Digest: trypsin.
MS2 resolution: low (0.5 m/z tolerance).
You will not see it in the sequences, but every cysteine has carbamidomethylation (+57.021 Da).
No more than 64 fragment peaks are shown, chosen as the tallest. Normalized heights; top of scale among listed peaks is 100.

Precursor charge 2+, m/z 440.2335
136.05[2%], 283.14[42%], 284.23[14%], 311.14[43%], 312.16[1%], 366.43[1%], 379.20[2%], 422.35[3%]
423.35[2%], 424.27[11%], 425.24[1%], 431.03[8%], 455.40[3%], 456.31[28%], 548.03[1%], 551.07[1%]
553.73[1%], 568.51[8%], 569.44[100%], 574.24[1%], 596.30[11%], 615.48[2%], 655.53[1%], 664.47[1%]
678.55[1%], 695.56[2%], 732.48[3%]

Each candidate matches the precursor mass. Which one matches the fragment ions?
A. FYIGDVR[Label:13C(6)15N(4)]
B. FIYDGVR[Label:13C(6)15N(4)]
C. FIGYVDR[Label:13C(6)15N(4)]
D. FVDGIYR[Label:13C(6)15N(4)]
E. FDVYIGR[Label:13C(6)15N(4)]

A; FYIGDVR[Label:13C(6)15N(4)]. How many b and y ions match? 9 for A, 7 for B, 3 for C, 3 for D and 3 for E.

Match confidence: 99%
Ion assignments:
* 283.14 = a2
* 284.23 = y2
* 311.14 = b2
* 424.27 = b3
* 425.24 = b3 isotope
* 456.31 = y4
* 569.44 = y5
* 596.30 = b5
* 732.48 = y6